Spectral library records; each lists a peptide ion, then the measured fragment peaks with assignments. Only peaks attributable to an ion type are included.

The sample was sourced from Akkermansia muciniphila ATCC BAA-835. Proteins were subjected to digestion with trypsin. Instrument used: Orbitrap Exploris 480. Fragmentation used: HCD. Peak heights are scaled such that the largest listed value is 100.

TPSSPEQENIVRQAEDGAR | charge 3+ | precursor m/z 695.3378
171.113 : 17 a2
175.119 : 3 y1
185.092 : 4 int PS
199.108 : 17 b2
254.113 : 6 int PSS-H2O
268.129 : 5 b3-H2O
272.124 : 3 int PSS
286.140 : 5 b3
303.177 : 17 y3
355.161 : 10 b4-H2O
373.172 : 8 b4
418.204 : 3 y4
600.293 : 6 y16³⁺
614.823 : 6 y11²⁺
661.656 : 33 y18³⁺
679.344 : 6 y12²⁺
689.334 : 10 precursor-H2O³⁺
743.374 : 13 y13²⁺
807.895 : 11 y14²⁺
847.912 : 4 y15-NH3²⁺
856.422 : 100 y15²⁺
899.939 : 37 y16²⁺
934.448 : 5 y17-H2O²⁺
943.453 : 74 y17²⁺
991.980 : 8 y18²⁺
Confidence: firm, 99%